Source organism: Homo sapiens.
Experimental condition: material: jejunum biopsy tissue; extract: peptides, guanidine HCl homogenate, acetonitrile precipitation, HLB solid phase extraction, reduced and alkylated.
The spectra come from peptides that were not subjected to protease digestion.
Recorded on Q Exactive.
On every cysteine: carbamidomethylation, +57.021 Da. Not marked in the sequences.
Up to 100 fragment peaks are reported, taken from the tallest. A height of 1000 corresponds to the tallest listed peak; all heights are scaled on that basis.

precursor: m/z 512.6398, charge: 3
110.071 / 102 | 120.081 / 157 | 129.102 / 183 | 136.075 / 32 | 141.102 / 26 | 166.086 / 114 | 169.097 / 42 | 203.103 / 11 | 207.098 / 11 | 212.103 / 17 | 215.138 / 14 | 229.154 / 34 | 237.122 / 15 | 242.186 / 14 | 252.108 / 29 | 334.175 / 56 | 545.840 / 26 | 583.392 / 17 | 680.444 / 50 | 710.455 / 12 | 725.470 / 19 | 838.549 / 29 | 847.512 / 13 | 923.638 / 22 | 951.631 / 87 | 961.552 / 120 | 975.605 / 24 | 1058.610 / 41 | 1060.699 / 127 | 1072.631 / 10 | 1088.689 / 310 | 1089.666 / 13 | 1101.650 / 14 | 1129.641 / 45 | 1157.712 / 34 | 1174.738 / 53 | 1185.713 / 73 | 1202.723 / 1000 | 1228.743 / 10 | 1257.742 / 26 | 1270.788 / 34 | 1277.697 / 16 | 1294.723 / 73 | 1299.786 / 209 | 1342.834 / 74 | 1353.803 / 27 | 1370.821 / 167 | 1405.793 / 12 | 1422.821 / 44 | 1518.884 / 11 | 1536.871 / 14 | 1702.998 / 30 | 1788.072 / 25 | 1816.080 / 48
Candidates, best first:
1) LKVRVELLHNPAF (99%)
Formula: C72H118N20O17; Monoisotopic mass: 1534.8984 Da; Share of listed intensity explained: 76%; Bond coverage: 9 of 12; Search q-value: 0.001; Organism: Homo sapiens; Neutral mass: 1534.898 Da; Stretches of unproven order: V3-E6
Peaks accounted for: 110.071 = H immonium | 120.081 = F immonium | 141.102 = internal PA-CO | 166.086 = y1 | 169.097 = internal PA | 212.103 = internal NP | 237.122 = y2 | 242.186 = b2 | 252.108 = internal HN | 334.175 = y3 | 725.470 = b6 | 838.549 = b7 | 923.638 = a8 | 951.631 = b8 | 1060.699 = a9 | 1088.689 = b9 | 1174.738 = a10 | 1185.713 = b10-NH3 | 1202.723 = b10 | 1277.697 = y11-NH3 | 1294.723 = y11 | 1299.786 = b11 | 1342.834 = a12 | 1353.803 = b12-NH3 | 1370.821 = b12 | 1405.793 = y12-NH3 | 1422.821 = y12